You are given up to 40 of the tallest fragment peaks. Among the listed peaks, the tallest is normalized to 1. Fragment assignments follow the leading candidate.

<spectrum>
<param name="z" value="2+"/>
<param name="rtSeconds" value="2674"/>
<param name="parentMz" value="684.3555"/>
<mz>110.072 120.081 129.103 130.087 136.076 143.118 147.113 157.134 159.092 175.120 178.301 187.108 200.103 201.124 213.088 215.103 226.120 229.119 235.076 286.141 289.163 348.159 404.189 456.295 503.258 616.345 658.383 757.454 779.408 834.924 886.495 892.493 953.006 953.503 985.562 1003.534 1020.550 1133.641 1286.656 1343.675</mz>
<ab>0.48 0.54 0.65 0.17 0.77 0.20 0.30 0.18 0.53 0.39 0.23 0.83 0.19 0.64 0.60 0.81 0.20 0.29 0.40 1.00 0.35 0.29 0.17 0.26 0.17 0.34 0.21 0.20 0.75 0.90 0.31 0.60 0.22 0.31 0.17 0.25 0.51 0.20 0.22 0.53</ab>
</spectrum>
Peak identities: {"175.120": "y1", "289.163": "y2", "404.189": "y3", "503.258": "y4", "616.345": "y5", "779.408": "y6", "892.493": "y7", "1020.550": "y8", "1133.641": "y9", "235.076": "b2", "348.159": "b3", "136.076": "imm(Y)"}
First choice: M(+15.99)SLQLYLVDNR [0.99]
Chemical formula: C59H98N16O19S | Theoretical neutral mass: 1366.6915 Da | Mass error: +3.6 ppm | Share of listed intensity explained: 30% | Bond coverage: 9 of 10 | From protein: 5'-AMP-activated protein kinase catalytic subunit alpha-2 (PRKAA2, P54646) | Protein positions: 453-463 | Organism: Homo sapiens

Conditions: Species sampled: Homo sapiens. Conditions of this sample: strain: HepG2; material: cells; genotype: ectopic expression of FLAG-tagged insulin receptor; extract: anti-FLAG immunoprecipitation of insulin receptor, on-bead trypsin digest. Enzymatic digestion was performed using trypsin. Instrument and fragmentation method: Orbitrap Fusion Lumos, HCD.